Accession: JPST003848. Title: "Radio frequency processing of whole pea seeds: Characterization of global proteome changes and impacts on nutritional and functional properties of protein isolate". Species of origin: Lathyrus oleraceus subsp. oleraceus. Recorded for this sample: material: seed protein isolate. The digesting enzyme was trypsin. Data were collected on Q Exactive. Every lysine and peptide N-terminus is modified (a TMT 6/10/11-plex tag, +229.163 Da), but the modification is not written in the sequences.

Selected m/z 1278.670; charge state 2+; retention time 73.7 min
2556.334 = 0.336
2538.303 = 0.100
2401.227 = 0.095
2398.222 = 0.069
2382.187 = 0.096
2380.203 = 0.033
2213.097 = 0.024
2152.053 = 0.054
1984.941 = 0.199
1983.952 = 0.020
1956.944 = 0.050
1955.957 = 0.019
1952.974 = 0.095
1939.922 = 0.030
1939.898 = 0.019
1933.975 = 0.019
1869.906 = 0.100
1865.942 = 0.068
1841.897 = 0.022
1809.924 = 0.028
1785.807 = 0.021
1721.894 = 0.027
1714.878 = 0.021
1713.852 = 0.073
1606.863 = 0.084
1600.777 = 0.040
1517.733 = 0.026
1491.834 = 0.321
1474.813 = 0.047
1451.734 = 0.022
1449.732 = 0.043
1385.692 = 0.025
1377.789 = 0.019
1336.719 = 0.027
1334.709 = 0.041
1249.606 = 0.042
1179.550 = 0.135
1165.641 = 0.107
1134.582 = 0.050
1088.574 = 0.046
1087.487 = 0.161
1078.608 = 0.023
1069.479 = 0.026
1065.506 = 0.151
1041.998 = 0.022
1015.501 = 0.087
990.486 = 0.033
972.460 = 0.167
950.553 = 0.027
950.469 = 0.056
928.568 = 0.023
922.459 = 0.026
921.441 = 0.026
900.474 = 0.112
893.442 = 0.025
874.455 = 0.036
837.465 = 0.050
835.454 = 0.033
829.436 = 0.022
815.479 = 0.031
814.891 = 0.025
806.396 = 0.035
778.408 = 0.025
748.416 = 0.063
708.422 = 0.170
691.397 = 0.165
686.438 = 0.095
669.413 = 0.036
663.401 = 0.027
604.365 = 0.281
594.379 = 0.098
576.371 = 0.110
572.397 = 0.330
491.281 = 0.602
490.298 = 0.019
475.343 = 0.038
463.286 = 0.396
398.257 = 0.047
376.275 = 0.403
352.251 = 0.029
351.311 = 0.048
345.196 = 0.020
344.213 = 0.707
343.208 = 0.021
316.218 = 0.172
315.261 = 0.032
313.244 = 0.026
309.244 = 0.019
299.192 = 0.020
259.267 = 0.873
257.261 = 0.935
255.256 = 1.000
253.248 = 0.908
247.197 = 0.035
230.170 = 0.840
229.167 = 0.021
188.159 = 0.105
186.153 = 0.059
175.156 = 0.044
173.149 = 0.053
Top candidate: NFLSGSDDNVISQIENPVK with a sodium ion in place of a proton (+21.982 Da) (unlocalised), probability 0.90
Marked peaks:
- intact tag, 230.170
- a1, 316.218
- b1, 344.213
- y1, 376.275
- a2, 463.286
- y2, 475.343
- b2, 491.281
- y3, 572.397
- a3, 576.371
- b3, 604.365
- a4, 663.401
- y4-NH3, 669.413
- y4, 686.438
- b4, 691.397
- b5, 748.416
- b6, 835.454
- y5, 837.465
- b7, 950.469
- y6, 950.553
- b8, 1065.506
- y7, 1078.608
- y8, 1165.641
- b9, 1179.550
- y10, 1377.789
- y11-NH3, 1474.813
- y11, 1491.834
- y12, 1606.863
- y13, 1721.894
- y15, 1865.942
- y16, 1952.974
- a16, 1956.944
- b16, 1984.941
- precursor, 2556.334